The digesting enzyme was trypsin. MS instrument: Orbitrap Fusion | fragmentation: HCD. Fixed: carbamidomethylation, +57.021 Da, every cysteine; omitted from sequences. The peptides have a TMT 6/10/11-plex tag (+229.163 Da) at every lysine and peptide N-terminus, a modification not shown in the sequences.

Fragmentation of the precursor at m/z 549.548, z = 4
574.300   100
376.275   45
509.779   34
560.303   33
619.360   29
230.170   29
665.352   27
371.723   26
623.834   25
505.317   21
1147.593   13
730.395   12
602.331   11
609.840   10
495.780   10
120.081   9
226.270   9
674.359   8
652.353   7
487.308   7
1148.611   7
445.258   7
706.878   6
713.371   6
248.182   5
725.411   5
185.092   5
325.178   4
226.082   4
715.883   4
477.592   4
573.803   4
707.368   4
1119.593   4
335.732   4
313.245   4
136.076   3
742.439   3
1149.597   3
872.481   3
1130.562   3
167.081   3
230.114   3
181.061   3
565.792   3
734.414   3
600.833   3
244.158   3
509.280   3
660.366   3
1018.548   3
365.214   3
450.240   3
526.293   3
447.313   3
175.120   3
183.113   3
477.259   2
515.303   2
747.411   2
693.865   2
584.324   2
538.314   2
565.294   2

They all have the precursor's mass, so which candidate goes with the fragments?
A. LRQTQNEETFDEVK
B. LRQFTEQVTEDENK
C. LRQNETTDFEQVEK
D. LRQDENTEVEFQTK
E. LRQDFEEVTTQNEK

Chosen: E (LRQDFEEVTTQNEK). Per candidate, the matched b and y ions number 2 for A, 2 for B, 2 for C, 3 for D and 13 for E.

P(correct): 99%
Labelled peaks:
mz,ion
120.081,F immonium
230.114,int(TQ)
230.170,tag ion
244.158,y2-H2O^2
371.723,b4^2
376.275,y1
445.258,b5^2
487.308,y2-H2O
505.317,y2
509.779,b6^2
565.294,b7-H2O^2
565.792,b7-NH3^2
574.300,b7^2
602.331,y3-NH3
619.360,y3
623.834,b8^2
665.352,b9-H2O^2
674.359,b9^2
715.883,b10-H2O^2
725.411,b4-NH3
730.395,y4-NH3
742.439,b4
747.411,y4
872.481,b5-NH3
1018.548,b6
1119.593,a7
1130.562,b7-NH3
1147.593,b7